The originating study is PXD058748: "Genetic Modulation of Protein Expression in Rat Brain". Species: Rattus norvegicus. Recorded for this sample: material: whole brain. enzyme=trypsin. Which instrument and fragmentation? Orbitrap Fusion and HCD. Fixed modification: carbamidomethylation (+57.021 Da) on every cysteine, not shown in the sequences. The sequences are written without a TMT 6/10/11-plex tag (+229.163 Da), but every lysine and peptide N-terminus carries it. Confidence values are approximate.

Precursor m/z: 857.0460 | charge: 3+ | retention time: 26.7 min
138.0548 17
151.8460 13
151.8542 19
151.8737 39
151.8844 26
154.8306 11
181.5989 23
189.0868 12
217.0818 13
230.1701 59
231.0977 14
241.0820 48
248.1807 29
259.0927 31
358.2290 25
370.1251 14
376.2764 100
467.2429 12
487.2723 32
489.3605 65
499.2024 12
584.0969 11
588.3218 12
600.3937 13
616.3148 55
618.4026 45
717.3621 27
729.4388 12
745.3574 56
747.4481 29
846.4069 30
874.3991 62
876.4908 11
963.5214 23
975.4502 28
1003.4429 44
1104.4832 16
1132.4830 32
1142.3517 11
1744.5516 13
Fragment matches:
* 376.2764 = y1 +K
* 489.3605 = y2 +I
* 618.4026 = y3 +E
* 747.4481 = y4 +E
* 876.4908 = y5 +E
* 963.5214 = y6 +S
* 358.2290 = b2 +GA
* 487.2723 = b3 +E
* 616.3148 = b4 +E
* 745.3574 = b5 +E
* 874.3991 = b6 +E
* 1003.4429 = b7 +E
* 1132.4830 = b8 +E
* 600.3937 = y3-H2O
* 729.4388 = y4-H2O
* 588.3218 = a4
* 717.3621 = a5
* 846.4069 = a6
* 975.4502 = a7
* 189.0868 = int SE-CO
* 217.0818 = int SE
* 231.0977 = int EE-CO
* 241.0820 = int EE-H2O
* 259.0927 = int EE
* 230.1701 = intact tag
Potential peptides:
- GAEEEEEEEDDDSEEEIK | 0.99
Mods: only the fixed ones
Theoretical neutral mass: 2568.1128 Da
Mass error: +1.3 ppm
Cleavages seen: 13 of 17
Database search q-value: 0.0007
Precursor neutral mass: 2568.116 Da